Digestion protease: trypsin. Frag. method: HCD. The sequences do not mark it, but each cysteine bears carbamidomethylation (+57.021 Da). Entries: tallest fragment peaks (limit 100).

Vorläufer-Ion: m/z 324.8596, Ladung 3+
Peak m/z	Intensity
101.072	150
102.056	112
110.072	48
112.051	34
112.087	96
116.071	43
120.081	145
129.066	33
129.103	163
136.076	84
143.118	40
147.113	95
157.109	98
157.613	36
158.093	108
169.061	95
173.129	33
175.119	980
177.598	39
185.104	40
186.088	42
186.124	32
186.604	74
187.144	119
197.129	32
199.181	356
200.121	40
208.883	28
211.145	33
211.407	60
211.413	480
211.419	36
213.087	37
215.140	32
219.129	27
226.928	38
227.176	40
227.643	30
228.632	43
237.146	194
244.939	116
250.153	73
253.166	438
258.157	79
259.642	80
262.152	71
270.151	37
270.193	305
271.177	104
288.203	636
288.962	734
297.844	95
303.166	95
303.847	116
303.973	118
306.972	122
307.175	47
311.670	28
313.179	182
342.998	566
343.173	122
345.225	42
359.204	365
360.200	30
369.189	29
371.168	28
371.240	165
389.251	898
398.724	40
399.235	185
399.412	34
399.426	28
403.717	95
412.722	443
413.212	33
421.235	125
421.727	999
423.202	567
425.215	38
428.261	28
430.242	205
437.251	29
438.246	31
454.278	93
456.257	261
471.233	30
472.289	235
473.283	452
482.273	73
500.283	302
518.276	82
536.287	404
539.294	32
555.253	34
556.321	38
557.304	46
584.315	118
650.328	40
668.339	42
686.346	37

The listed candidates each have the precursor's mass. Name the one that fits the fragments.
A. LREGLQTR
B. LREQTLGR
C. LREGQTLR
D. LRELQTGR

Answer: C (LREGQTLR).

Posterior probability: 0.99
What each peak is: 175.119 is y1 +R; 288.203 is y2 +L; 389.251 is y3 +T; 430.242 is y7(2+); 270.193 is b2 +LR; 399.235 is b3 +E; 200.121 is b3(2+); 456.257 is b4 +G; 228.632 is b4(2+); 584.315 is b5 +Q; 157.109 is y1-H2O; 158.093 is y1-NH3; 271.177 is y2-NH3; 186.124 is y3-H2O(2+); 500.283 is y4-NH3; 250.153 is y4-H2O(2+); 556.321 is y5-H2O; 557.304 is y5-NH3; 686.346 is y6-NH3; 421.235 is y7-H2O(2+); 421.727 is y7-NH3(2+); 253.166 is b2-NH3; 438.246 is b4-H2O; 668.339 is b6-NH3; 371.240 is a3; 428.261 is a4; 186.088 is int GQ; 187.144 is int TL-CO; 197.129 is int TL-H2O; 215.140 is int TL; 343.173 is int REG; 471.233 is int REGQ; 101.072 is immonium Q; 102.056 is immonium E; 112.087 is immonium R-NH3